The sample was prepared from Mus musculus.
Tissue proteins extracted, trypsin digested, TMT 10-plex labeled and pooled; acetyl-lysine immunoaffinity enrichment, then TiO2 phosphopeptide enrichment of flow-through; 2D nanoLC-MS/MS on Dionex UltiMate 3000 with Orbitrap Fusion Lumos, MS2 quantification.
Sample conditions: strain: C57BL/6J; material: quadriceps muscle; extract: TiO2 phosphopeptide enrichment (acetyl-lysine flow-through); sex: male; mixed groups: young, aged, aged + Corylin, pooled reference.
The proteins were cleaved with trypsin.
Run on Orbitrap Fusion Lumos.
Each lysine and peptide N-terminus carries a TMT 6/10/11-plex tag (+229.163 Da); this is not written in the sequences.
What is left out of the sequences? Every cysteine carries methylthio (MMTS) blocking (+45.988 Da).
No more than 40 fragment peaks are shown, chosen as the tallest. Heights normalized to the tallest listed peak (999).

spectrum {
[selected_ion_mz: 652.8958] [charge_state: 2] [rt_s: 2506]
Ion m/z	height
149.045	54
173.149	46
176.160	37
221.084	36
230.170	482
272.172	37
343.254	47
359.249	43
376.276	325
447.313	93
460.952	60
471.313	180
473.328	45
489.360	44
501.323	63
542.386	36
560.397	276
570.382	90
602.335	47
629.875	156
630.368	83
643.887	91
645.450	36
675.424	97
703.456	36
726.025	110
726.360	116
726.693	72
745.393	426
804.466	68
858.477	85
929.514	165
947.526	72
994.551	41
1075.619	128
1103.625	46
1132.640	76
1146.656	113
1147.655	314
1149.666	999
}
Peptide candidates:
* SIAEDLAK | 0.98
Monoisotopic mass: 1303.7753 Da | Error: +1.3 ppm | Matched intensity: 44% | Cleavages seen: 5 of 7 | From protein: AKNA domain containing 1 (Aknad1, E9Q8N6) | Residues: 657-664 | Observed mass: 1303.777 Da | Order taken from the database: S1-A3
Explained peaks: intact tag = 230.170 | y1-NH3 = 359.249 | y1 = 376.276 | y2 = 447.313 | a3 = 473.328 | b3 = 501.323 | y3-H2O = 542.386 | y3 = 560.397 | b4 = 630.368 | p-H2O++ = 643.887 | y4 = 675.424 | b5 = 745.393 | y5 = 804.466 | b6 = 858.477 | b7 = 929.514